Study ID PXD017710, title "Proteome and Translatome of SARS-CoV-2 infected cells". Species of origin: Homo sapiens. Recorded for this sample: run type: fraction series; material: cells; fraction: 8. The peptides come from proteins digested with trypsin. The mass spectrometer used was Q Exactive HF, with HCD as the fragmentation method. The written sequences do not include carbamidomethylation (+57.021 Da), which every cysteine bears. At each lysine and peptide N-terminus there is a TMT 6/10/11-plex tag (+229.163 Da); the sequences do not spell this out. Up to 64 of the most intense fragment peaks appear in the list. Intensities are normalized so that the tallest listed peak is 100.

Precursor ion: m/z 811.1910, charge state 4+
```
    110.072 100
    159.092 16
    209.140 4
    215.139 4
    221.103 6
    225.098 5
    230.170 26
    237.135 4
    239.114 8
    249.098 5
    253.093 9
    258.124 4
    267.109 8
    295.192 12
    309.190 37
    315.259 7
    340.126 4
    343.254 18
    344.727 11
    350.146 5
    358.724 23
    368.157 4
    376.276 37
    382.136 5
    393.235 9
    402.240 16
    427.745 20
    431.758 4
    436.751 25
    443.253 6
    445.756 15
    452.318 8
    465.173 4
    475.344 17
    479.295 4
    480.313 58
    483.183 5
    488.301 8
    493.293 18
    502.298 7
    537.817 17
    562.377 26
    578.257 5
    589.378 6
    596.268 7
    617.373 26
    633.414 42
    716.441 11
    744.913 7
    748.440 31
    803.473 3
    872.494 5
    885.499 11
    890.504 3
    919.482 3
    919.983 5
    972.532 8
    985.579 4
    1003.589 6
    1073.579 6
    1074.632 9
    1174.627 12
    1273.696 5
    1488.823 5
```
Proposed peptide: LHHVSSLAWLDEHTLVTTSHDASVK [0.99]
Chemical formula: C139[13C]8H231N37[15N]2O43; Theoretical neutral mass: 3240.7297 Da; Cleavages seen: 19 of 24; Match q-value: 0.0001; Organism: Homo sapiens
Fragment matches: 376.28 y1, 475.34 y2, 562.38 y3, 633.41 y4, 748.44 y5, 885.50 y6, 443.25 y6 2+, 972.53 y7, 1073.58 y8, 1174.63 y9, 1273.70 y10, 343.25 b1, 480.31 b2, 617.37 b3, 309.19 b3 2+, 716.44 b4, 358.72 b4 2+, 803.47 b5, 402.24 b5 2+, 890.50 b6, 445.76 b6 2+, 1003.59 b7, 502.30 b7 2+, 1074.63 b8, 537.82 b8 2+, 1488.82 b11, 744.91 b11 2+, 393.24 b5-H2O 2+, 872.49 b6-H2O, 436.75 b6-H2O 2+, 985.58 b7-H2O, 493.29 b7-H2O 2+, 919.48 b14-H2O 2+, 315.26 a1, 452.32 a2, 589.38 a3, 209.14 int HV-CO, 215.14 int TL, 221.10 int HT-H2O, 225.10 int SH, 237.14 int HV, 239.11 int HT, 249.10 int EH-H2O, 253.09 int HD, 258.12 int AW, 267.11 int EH, 340.13 int SHD, 350.15 int EHT-H2O, 368.16 int EHT, 382.14 int DEH, 483.18 int DEHT, 110.07 imm(H), 159.09 imm(W), 230.17 intact tag, 919.98 b14-H2O 2+ isotope